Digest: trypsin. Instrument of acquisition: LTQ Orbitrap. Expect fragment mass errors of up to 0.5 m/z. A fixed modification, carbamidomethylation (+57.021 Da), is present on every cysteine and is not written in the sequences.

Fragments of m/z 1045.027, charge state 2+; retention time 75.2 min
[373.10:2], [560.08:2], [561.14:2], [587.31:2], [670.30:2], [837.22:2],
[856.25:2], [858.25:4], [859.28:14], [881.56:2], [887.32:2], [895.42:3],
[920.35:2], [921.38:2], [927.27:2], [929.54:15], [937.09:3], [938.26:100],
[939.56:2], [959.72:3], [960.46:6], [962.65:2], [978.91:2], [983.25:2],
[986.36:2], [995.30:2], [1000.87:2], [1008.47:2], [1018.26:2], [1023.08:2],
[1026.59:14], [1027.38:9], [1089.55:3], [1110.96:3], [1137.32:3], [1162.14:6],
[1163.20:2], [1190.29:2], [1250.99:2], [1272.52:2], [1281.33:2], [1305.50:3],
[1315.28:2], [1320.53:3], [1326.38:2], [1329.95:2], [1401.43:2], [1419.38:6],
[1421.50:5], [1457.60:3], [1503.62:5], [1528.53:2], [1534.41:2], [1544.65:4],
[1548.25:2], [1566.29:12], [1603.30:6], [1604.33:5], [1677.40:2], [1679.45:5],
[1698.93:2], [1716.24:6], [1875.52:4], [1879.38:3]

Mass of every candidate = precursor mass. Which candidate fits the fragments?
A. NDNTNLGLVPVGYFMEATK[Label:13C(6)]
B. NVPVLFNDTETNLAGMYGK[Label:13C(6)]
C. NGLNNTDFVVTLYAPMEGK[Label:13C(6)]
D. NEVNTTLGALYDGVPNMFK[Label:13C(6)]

It is B, NVPVLFNDTETNLAGMYGK[Label:13C(6)].

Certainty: confident
Annotated peaks: 373.10 is y3 | 670.30 is b6 | 859.28 is y8 | 929.54 is y17-H2O^2+ | 938.26 is y17^2+ | 960.46 is y9 | 983.25 is b9-NH3 | 1190.29 is y11 | 1305.50 is y12 | 1326.38 is b12-H2O | 1401.43 is y13-H2O | 1419.38 is y13 | 1457.60 is b13 | 1528.53 is b14 | 1566.29 is y14 | 1679.45 is y15